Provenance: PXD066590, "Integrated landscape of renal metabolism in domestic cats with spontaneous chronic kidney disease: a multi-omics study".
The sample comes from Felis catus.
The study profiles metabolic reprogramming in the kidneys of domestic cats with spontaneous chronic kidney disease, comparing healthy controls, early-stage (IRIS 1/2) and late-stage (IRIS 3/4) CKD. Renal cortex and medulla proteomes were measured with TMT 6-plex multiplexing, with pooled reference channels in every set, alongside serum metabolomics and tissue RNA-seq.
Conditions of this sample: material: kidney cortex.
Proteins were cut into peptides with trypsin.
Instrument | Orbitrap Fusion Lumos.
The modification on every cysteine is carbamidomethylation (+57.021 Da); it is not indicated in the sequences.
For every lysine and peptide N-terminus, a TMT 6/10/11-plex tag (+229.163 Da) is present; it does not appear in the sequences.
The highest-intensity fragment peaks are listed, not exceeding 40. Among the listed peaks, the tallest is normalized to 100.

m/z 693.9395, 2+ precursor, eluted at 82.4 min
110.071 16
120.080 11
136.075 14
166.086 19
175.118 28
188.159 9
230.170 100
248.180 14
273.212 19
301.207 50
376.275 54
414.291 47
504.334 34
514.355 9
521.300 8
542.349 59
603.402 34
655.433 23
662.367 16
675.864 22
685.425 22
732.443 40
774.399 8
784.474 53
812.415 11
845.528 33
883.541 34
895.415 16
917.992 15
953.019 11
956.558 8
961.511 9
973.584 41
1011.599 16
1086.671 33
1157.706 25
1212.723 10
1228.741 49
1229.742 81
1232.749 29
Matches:
#1 ALQLEVQK	99%
Mods: only the fixed ones | Calculated mass: 1385.8648 Da | Matched intensity: 63% | Bond coverage: 7 of 7 | Neutral mass: 1385.864 Da | Residues whose order the peaks leave open: none
Ions assigned: 376.28 y1; 504.33 y2; 603.40 y3; 732.44 y4; 845.53 y5; 973.58 y6; 1086.67 y7; 301.21 b1; 414.29 b2; 542.35 b3; 655.43 b4; 784.47 b5; 883.54 b6; 1011.60 b7; 956.56 y6-NH3; 273.21 a1; 514.36 a3; 685.43 p-NH3 2+; 230.17 whole tag